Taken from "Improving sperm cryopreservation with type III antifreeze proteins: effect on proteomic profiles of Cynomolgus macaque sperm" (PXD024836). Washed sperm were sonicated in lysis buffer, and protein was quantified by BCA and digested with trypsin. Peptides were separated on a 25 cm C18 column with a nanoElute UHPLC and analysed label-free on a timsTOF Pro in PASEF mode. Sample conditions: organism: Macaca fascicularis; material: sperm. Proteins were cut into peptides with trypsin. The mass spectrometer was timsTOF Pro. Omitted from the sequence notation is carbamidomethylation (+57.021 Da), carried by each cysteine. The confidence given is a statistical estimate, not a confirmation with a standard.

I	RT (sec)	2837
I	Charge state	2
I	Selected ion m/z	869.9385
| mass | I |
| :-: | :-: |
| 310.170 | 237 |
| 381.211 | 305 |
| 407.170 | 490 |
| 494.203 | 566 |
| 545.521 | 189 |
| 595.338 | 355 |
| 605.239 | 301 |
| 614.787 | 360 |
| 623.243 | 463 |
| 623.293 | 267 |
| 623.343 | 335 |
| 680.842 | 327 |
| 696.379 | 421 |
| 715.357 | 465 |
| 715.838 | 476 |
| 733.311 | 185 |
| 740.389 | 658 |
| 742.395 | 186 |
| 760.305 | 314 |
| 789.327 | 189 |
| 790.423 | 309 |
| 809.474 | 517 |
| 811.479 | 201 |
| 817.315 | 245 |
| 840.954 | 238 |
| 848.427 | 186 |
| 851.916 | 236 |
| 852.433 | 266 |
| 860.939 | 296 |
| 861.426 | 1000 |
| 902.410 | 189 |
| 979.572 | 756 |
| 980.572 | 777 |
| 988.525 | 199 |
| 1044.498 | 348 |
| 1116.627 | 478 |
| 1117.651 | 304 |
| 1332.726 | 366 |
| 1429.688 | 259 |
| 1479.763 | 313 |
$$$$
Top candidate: CVFSEHGLLTTIAYK (65%); else CVFSEHGLLTTLAYK (30%)
Measured neutral mass: 1737.862 Da
Ion assignments for the leading candidate: 310.170: y2, 381.211: y3, 407.170: b3, 494.203: b4, 595.338: y5, 605.239: b5-H2O, 623.243: b5, 623.293: b11^2+, 623.343: y11^2+, 696.379: y6, 715.357: b13^2+, 740.389: y13^2+, 760.305: b6, 789.327: a7, 809.474: y7, 817.315: b7, 860.939: precursor-H2O^2+, 861.426: precursor-NH3^2+, 979.572: y9, 980.572: y9 iso1, 1116.627: y10, 1332.726: y12, 1429.688: b13, 1479.763: y13